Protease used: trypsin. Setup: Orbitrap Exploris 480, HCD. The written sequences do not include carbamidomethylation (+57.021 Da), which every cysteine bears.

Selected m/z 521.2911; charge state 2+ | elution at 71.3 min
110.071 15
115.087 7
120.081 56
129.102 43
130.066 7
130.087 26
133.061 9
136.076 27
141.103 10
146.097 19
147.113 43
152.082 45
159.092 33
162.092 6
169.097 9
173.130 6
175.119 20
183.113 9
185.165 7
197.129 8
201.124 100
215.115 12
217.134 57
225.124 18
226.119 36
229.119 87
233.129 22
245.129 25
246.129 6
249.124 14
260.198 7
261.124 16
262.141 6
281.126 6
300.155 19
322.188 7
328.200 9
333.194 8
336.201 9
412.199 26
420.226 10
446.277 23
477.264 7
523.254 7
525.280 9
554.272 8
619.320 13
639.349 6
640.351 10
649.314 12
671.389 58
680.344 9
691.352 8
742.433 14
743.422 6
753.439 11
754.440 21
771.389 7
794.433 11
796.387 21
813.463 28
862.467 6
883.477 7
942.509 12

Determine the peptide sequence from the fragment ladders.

The neutral mass of the precursor (m/z 521.2911, 2+) is 1040.568 Da.

y-ion ladder, read starting at the C-terminus, from H2O plus a proton (19.018):
y1 147.113: +128.095 = K
y2 260.198: +113.085 = L/I
y3 446.277: +186.079 = W
y5 671.389: +225.112 = perhaps P + Q (order unknown)
y6 742.433: +71.044 = A
y7 813.463: +71.030 = A
y8 942.509: +129.046 = E
MH+ - last y ion: 99.07 = V

The b series is read from the N-terminus and starts from a proton (1.007):
b2 229.119: +228.112 = perhaps D + L/I, or E + V, or M + P (order unknown)
b3 300.155: +71.036 = A

Result: VEAA[225.112 Da]WLK, incomplete where a mass is shown. Read L as L or I.

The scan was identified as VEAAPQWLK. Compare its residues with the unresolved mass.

- PQ: calculated 225.111, observed 225.112
The whole peptide comes to 1040.565 Da, against 1040.568 measured.

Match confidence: very strong
Marked peaks:
y1-H2O	129.102
y1-NH3	130.087
y1	147.113
immonium W	159.092
a2	201.124
b2	229.119
y2	260.198
b3	300.155
y5 2+	336.201
internal-PQW	412.199
y3	446.277
internal-PQWL	525.280
y5	671.389
y6	742.433
y7	813.463
y8	942.509